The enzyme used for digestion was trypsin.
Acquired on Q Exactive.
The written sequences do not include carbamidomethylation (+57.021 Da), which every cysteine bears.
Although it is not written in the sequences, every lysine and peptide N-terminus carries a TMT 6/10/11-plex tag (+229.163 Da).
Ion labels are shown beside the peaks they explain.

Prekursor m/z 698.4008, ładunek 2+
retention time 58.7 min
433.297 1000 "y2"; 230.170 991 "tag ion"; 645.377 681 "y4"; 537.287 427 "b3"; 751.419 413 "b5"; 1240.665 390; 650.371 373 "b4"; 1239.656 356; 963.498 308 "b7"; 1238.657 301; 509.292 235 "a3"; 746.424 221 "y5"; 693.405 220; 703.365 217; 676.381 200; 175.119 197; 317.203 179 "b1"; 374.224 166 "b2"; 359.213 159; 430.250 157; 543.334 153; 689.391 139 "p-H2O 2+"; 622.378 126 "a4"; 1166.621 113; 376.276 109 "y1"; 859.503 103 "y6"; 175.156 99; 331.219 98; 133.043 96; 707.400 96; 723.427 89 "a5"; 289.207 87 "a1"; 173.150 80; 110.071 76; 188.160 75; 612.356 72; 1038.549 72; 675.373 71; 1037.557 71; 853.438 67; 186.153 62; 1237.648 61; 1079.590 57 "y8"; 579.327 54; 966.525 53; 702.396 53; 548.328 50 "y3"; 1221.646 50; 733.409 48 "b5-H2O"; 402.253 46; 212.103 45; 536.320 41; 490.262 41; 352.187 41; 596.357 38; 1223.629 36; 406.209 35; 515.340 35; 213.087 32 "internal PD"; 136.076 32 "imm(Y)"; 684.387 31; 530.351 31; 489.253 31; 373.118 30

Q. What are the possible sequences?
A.
#1 SGYLTPDGK: firm, 99%
Probable second peptide in the scan: EALCPPPNIR (2+, m/z 698.38): y1 175.119, b2 430.250, b3 543.334, y6 693.405, b4 703.365, y7 853.438, y8 966.525, y9 1037.557, b9 1221.646